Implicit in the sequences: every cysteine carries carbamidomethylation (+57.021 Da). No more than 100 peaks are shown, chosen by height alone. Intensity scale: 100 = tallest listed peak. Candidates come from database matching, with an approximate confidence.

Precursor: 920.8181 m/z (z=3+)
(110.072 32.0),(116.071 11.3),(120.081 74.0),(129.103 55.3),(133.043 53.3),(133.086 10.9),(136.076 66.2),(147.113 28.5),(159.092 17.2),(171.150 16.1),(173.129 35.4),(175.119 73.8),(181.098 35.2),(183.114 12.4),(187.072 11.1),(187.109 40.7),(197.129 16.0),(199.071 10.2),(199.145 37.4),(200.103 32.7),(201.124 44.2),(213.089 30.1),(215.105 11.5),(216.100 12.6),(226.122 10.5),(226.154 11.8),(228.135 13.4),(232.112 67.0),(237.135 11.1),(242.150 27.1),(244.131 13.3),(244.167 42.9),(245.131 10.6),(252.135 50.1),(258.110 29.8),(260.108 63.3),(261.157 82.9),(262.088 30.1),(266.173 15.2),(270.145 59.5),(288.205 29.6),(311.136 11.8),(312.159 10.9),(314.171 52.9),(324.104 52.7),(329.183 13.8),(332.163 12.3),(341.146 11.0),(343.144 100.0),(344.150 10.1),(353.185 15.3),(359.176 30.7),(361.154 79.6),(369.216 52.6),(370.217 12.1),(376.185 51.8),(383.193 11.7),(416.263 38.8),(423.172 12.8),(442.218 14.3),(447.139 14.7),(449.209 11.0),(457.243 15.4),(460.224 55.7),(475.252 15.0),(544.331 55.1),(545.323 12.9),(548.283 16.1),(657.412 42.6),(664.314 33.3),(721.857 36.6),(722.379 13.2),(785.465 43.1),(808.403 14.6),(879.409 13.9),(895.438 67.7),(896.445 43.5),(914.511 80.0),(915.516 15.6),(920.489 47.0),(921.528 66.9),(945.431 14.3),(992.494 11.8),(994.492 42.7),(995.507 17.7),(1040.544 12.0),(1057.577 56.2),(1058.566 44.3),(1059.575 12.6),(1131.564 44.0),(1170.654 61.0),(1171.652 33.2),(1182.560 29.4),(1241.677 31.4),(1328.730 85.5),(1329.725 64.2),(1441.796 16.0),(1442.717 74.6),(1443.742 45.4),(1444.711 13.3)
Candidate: YCVQLSQIQAQISALE(+14.02)EQLQQIR
Confidence: fairly high, 90%
Other contenders: -
Modified residues: methylation on E16 | Formula: C119H198N34O39S | Theoretical neutral mass: 2759.4276 Da | Intensity explained: 30% | Cleavages seen: 17 of 22 | Protein: Keratin, type I cytoskeletal 10 (KRT10, P13645) | Stretches of unproven order: Y1-C2, Q4-L5, S6-Q7, Q9-Q11
Assigned peaks:
1328.730: y_11
914.511: y_7
175.119: y_1
136.076: Imm-Y
1329.725: y_11+i
1170.654: y_9
1057.577: y_8
544.331: y_4
133.043: Imm-C(cam)
324.104: b_2
785.465: y_6
657.412: y_5
416.263: y_3
664.314: b_5
1171.652: y_9+i
1241.677: y_10
288.205: y_2
1441.796: y_12
915.516: y_7+i
457.243: int(QLSQ)
879.409: b_7
329.183: int(QLS)
423.172: b_3
1040.544: y_8-NH3
992.494: b_8

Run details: The proteins were cleaved with trypsin. The instrument was Orbitrap Fusion Lumos, and the fragmentation method was HCD.